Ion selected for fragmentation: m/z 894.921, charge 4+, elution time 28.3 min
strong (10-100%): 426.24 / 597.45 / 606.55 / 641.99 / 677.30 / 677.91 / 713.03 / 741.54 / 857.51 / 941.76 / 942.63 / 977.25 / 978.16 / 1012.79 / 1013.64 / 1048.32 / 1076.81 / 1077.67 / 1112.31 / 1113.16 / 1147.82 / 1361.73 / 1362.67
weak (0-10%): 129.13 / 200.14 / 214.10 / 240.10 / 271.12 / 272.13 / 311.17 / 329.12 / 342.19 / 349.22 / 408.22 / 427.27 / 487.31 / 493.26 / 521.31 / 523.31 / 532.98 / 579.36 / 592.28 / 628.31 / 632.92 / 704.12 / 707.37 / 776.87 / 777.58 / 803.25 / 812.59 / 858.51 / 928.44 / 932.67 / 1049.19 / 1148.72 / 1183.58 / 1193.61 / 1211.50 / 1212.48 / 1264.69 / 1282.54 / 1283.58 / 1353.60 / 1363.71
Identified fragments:
y3 349.22
y5 579.36
y12 1193.61
y12^2 597.45
y13^2 632.92
y14 1361.73
y17^2 857.51
y19^2 941.76
y20^2 977.25
y21^2 1012.79
y22^2 1048.32
y23^2 1076.81
y24^2 1112.31
b4 329.12
b5 426.24
b6 523.31
b14 1211.50
b14^2 606.55
b15 1282.54
b15^2 641.99
b16 1353.60
b16^2 677.30
b17^2 713.03
b20^2 812.59
y1-H2O 129.13
b3-H2O 214.10
b4-H2O 311.17
b5-H2O 408.22
y25^2 or b27-H2O^2 1147.82
b5 isotope 427.27
b14 isotope 1212.48
b15 isotope 1283.58
y14 isotope 1362.67
Proposed peptides:
  SSGPPPPSGSSGSEAAAGAAAPASQHPATGTGAVQTEAMK isolated at M+1 (60%)
  SSGPPPPSGSSGSEAAAGAAAPASQ[Deamidated]HPATGTGAVQTEAMK (20%)
  something else (20%)

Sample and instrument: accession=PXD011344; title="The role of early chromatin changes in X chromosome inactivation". Sample source (organism): Mus musculus. The proteins underwent trypsin digestion. The measurements used Orbitrap Fusion as the mass spectrometer and HCD for fragmentation. Fragment masses are of low resolution, good to about 0.5 m/z.